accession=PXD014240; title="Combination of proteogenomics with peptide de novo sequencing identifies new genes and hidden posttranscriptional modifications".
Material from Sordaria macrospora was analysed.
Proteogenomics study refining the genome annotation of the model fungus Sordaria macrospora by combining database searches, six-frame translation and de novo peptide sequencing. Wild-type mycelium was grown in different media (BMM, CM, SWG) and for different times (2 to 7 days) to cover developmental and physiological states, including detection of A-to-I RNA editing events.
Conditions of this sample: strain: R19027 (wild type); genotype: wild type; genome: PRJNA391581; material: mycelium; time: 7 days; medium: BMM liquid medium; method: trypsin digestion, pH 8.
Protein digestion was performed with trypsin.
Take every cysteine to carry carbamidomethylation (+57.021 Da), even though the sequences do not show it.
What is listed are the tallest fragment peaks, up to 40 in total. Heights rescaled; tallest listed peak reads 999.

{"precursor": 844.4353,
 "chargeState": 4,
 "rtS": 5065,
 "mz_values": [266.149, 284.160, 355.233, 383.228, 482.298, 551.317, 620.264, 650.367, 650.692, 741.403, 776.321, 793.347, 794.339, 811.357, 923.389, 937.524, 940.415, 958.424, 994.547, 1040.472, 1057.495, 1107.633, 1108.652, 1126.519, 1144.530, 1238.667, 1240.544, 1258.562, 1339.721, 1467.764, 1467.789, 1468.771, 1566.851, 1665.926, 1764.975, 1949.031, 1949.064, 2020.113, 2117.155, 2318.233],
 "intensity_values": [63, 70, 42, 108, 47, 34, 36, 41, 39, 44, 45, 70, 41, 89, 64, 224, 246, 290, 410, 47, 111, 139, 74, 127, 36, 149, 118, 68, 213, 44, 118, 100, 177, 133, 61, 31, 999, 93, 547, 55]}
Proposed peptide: QLHEESSFVSNPAPSVVVQTMLGPVFKQYR
How sure: 99%
Precursor mass error: -0.2 ppm
Explained intensity: 92%
Source protein: Translation elongation factor IF5A C-terminal domain-containing protein (SMACR_01601, A0A8S8ZZ67)
Protein positions: 78-107
Species: Sordaria macrospora
Stretches of unproven order: Q1-S7, P14-S15, P24-V25, F26-R30
What each peak is: [(266.149, "internal PAP"), (284.160, "internal PSV"), (383.228, "internal PSVV"), (482.298, "internal PSVVV"), (551.317, "internal PAPSVV"), (620.264, "b5-NH3"), (650.367, "y17^3+"), (741.403, "y5"), (793.347, "b7-H2O"), (794.339, "b7-NH3"), (811.357, "b7"), (937.524, "y7"), (940.415, "b8-H2O"), (958.424, "b8"), (994.547, "y8"), (1040.472, "b9-NH3"), (1057.495, "b9"), (1107.633, "y9"), (1126.519, "b10-H2O"), (1144.530, "b10"), (1238.667, "y10"), (1240.544, "b11-H2O"), (1258.562, "b11"), (1339.721, "y11"), (1467.789, "y12"), (1566.851, "y13"), (1665.926, "y14"), (1764.975, "y15"), (1949.064, "y17"), (2020.113, "y18"), (2117.155, "y19"), (2318.233, "y21")]